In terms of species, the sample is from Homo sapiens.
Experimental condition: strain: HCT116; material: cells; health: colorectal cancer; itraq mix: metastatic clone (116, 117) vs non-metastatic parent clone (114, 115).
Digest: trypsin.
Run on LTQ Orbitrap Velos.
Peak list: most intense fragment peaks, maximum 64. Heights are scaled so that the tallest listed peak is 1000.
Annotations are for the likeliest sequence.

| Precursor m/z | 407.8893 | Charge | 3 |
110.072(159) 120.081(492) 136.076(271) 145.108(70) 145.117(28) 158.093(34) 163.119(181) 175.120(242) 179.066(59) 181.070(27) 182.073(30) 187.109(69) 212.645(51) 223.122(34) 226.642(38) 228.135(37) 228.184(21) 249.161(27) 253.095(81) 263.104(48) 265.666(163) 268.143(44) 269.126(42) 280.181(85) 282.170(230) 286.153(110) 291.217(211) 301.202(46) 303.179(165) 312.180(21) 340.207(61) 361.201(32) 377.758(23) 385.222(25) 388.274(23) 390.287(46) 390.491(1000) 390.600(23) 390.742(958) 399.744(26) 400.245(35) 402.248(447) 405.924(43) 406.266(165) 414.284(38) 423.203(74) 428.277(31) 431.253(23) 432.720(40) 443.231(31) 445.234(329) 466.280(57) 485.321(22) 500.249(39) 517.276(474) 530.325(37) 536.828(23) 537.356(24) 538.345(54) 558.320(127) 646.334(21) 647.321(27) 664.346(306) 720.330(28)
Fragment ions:
175.12 → y1 +R
303.18 → y2 +Q
402.25 → y3 +V
517.28 → y4 +D
664.35 → y5 +F
282.17 → b1 +[+144.1021]-H
445.23 → b2 +Y
223.12 → b2²⁺
558.32 → b3 +L
158.09 → y1-NH3
286.15 → y2-NH3
385.22 → y3-NH3
500.25 → y4-NH3
646.33 → y5-H2O
647.32 → y5-NH3
530.33 → a3
228.14 → int VQ
263.10 → int FD
110.07 → immonium H
120.08 → immonium F
136.08 → immonium Y
Best candidate: [+144.1021]-HYLFDVQR (very strong)
Modified residues: an iTRAQ 4-plex tag on the N-terminus
Elemental formula: C54[13C]3H84N15[15N]O14
Theoretical neutral mass: 1220.6424 Da
Precursor error: +3.0 ppm
Matched intensity: 47%
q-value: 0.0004
Taxon: Homo sapiens
Neutral mass: 1220.646 Da
Residues whose order the peaks leave open: none